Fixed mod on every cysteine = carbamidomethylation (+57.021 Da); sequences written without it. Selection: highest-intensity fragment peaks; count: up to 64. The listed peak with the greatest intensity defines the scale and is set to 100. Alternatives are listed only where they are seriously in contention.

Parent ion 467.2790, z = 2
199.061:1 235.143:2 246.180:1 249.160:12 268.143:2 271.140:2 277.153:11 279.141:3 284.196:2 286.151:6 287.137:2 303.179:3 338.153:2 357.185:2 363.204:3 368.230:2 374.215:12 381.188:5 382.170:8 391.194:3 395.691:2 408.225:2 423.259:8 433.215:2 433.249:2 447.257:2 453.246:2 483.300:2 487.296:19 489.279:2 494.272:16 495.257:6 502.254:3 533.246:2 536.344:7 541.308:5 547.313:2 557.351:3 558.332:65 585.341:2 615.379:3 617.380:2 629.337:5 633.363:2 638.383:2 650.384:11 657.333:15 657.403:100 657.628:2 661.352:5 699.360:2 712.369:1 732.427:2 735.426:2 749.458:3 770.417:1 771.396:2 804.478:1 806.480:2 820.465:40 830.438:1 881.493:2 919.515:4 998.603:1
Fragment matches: y2 at 303.179, y3 at 374.215, y4 at 487.296, y5 at 558.332, y6 at 657.403, y7 at 820.465, b2 at 277.153, b4 at 447.257, y2-NH3 at 286.151, y3-NH3 at 357.185, y5-NH3 at 541.308, a2 at 249.160, int. VAL at 284.196
Leading candidate: LYVALAQR
Match confidence: firm, 99%
Modified residues: none
Molecular formula: C43H72N12O11
Calculated mass: 932.5444 Da
Backbone bonds with an ion: 6 of 7
Observed mass: 932.543 Da
Termini: one end was not made by the enzyme
Order not fixed by the main ion series: Q7-R8

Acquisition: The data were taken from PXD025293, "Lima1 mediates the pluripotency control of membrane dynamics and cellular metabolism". The material is from Mus musculus. Sample details: treatment: proximity-dependent biotinylation of Lima1 interactors; extract: anti-biotin antibody enrichment of biotinylated peptides. Enzyme: trypsin. Which instrument? timsTOF Pro. Note that fragments of known charge are reported as if singly charged.